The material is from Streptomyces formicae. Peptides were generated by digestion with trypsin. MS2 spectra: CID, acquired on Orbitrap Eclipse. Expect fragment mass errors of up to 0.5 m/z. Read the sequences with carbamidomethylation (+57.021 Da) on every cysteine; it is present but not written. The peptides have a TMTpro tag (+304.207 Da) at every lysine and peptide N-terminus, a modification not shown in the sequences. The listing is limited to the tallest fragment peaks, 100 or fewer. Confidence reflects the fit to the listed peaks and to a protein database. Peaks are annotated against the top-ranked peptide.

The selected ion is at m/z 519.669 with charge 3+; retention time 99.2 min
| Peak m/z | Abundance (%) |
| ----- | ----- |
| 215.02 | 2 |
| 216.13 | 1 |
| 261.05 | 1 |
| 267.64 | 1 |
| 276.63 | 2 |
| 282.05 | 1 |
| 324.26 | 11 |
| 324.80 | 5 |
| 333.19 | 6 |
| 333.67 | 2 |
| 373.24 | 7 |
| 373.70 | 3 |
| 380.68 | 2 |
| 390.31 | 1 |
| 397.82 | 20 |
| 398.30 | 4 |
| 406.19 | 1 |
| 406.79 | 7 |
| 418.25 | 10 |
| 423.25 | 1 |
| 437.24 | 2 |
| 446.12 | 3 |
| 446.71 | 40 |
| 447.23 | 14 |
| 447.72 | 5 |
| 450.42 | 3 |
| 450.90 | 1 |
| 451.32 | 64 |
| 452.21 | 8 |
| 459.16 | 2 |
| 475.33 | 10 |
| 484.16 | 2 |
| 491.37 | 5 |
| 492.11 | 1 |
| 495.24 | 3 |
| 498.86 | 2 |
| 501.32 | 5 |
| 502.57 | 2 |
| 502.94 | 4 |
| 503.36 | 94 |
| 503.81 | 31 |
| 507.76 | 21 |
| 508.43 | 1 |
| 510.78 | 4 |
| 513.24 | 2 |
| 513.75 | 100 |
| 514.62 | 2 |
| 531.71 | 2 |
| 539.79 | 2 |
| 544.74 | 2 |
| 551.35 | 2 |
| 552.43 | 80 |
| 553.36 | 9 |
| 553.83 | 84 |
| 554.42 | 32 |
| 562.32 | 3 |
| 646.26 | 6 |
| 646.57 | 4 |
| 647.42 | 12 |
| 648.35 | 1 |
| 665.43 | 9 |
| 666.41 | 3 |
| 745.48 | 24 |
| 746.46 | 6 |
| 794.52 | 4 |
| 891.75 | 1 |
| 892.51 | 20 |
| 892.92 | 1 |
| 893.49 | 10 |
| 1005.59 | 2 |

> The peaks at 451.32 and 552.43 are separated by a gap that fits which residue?
With a residue mass of 101.05, threonine (T) matches the gap of 101.11.

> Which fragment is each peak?
451.32 → y1
552.43 → y2
665.43 → y3
333.19 → y3 2+
406.79 → y4 2+
745.48 → b4
373.24 → b4 2+
892.51 → b5
446.71 → b5 2+
1005.59 → b6
503.36 → b6 2+
553.83 → b7 2+
647.42 → y3-H2O
794.52 → y4-H2O
397.82 → y4-H2O 2+
513.75 → precursor-H2O 3+
452.21 → y1 iso1
553.36 → y2 iso1
648.35 → y3-H2O iso1
666.41 → y3 iso1
746.46 → b4 iso1

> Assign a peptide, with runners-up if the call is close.
1. VLEVFLTK | 99%

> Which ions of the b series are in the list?
b4, b5, b6 and b7.

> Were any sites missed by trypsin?
The peptide contains none.

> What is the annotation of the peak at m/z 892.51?
m/z 892.51 is identified as b5, representing the first 5 residues (VLEVF), charge 1+.

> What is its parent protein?
Uncharacterized protein (KY5_0716, A0A291Q2N8), residues 834 to 841.